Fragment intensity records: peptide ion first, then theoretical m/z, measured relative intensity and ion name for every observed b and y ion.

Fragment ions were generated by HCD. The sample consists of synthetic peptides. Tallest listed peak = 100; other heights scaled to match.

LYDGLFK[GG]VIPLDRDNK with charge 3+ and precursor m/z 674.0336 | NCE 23
261.16 8 y2
277.15 18 b2
392.18 6 b3
429.23 13 y7++
449.20 2 b4
485.77 4 y8++
525.78 2 b8++
535.30 3 y9++
562.29 4 b5
582.33 8 b9++
656.37 5 y10++
709.36 3 b6
729.91 11 y11++
786.45 3 y12++
814.96 19 y13++
857.45 30 y7
872.47 100 y14++
880.47 9 b14++
937.49 1 b15++
951.49 2 b7
954.00 23 y15++
970.53 2 y8
1050.56 9 b8
1163.65 5 b9

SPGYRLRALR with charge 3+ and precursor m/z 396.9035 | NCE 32
175.12 79 y1
185.09 36 b2
242.11 7 b3
288.20 7 y2
314.72 29 y5++
359.24 43 y3
415.74 21 b7++
451.25 7 b8++
474.30 14 y7++
502.81 100 y8++
507.80 14 b9++
551.34 50 y9++

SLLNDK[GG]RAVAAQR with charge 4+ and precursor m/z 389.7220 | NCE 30
175.12 13 y1
201.12 20 b2
223.13 2 y4++
303.18 13 y2
314.21 1 b3
374.21 21 y3
376.88 2 y9+++
386.23 9 y7++
445.25 39 y4
452.59 4 y11+++
490.28 2 y12+++
507.30 41 y8++
544.32 6 y5
564.82 53 y9++
615.36 6 y6
621.84 100 y10++
678.38 8 y11++